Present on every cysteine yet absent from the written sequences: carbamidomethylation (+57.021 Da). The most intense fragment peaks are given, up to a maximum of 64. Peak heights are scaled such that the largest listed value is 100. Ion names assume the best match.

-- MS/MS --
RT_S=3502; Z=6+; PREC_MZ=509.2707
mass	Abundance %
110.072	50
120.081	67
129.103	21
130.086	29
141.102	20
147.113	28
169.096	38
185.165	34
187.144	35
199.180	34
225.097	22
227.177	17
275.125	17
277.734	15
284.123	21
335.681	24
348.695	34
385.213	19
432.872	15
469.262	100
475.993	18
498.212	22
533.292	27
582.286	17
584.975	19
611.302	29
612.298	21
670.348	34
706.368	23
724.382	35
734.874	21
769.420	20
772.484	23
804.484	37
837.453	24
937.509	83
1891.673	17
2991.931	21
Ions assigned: 469.262 (y9(2+)), 937.509 (y9), 120.081 (immonium F), 110.072 (immonium H), 169.096 (internal-PA), 724.382 (b6), 670.348 (y6), 199.180 (a2), 611.302 (b5), 130.086 (y1-NH3), 147.113 (y1), 533.292 (y5), 837.453 (b7), 335.681 (y6(2+)), 706.368 (b6-H2O), 498.212 (internal-LSHC), 225.097 (internal-SH), 129.103 (y1-H2O), 734.874 (y14(2+)), 284.123 (internal-PAD), 769.420 (y7), 141.102 (internal-PA-CO), 385.213 (y7(2+)), 275.125 (internal-HH), 227.177 (b2)
Suggested sequence: LLSHCLLVTLASHHPADFTPAVHASLDK
P(correct): 90%
Not ruled out: none found
PTMs: only the fixed ones
Theoretical neutral mass: 3049.5808 Da
Precursor error: -0.1 ppm
Intensity explained: 73%
Bonds covered: 10 of 27
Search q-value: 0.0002

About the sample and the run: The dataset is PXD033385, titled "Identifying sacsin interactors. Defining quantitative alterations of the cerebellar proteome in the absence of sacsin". Species listed for the study: Homo sapiens and Mus musculus. Conditions of this sample: strain: C57BL/6; material: cerebellum; genotype: Sacs knockout; extract: whole tissue lysate (8 M urea); method: Orbitrap Exploris 480. Peptides were produced with trypsin as the protease. The spectra were recorded with HCD fragmentation.